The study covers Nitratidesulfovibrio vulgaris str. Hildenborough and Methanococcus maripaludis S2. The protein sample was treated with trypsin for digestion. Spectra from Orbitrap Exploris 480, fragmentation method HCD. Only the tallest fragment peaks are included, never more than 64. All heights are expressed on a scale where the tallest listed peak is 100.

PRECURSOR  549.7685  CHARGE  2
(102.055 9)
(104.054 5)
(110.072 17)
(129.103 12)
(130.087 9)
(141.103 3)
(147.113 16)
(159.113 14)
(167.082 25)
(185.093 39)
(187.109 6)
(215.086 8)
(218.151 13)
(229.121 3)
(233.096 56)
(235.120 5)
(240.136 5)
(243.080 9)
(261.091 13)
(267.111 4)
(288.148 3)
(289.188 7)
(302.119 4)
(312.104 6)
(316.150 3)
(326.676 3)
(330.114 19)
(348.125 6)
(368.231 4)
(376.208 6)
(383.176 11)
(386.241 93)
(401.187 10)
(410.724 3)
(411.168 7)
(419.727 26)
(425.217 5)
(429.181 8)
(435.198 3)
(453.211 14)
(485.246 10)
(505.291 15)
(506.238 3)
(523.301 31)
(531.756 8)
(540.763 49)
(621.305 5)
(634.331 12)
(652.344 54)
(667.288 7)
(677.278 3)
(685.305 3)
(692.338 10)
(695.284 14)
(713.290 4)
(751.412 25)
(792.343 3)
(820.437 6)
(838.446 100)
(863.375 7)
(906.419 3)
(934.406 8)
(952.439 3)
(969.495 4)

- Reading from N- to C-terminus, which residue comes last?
  K, lysine.

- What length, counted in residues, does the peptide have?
  A total of 10 residues.

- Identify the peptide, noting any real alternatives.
  1. EMSVEHPAAK [very high]

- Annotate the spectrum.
  838.45: y8+
386.24: y4+
233.10: a2+
652.34: y6+
540.76: precursor-H2O++
523.30: y5+
419.73: y8++
751.41: y7+
330.11: b3-H2O+
110.07: imm H
147.11: y1+
453.21: int SVEH
695.28: b6-H2O+
159.11: int SV-CO
261.09: b2+
218.15: y2+
634.33: y6-H2O+
129.10: y1-H2O+
485.25: y9++
102.06: a1+
243.08: b2-H2O+
130.09: y1-NH3+
934.41: b9-H2O+
429.18: b4-H2O+
863.38: b8-H2O+
289.19: y3+
348.13: b3+
820.44: y8-H2O+
376.21: y7++
187.11: int SV
240.14: int PAA
104.05: imm M
235.12: int HP
713.29: b6+
267.11: int EH
969.50: y9+
368.23: y4-H2O+
326.68: y6++
410.72: y8-H2O++
435.20: int EHPA
685.31: a6+
229.12: int VE
792.34: b7-H2O+
316.15: int SVE

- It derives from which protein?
  Thermosome subunit (H0S71_04300, A0A7J9S155, Methanococcus maripaludis), residues 67 to 76; the same sequence is also encoded elsewhere (other genes: 3).

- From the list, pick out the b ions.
  b2, b3 and b6.

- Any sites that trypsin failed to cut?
  Zero missed sites.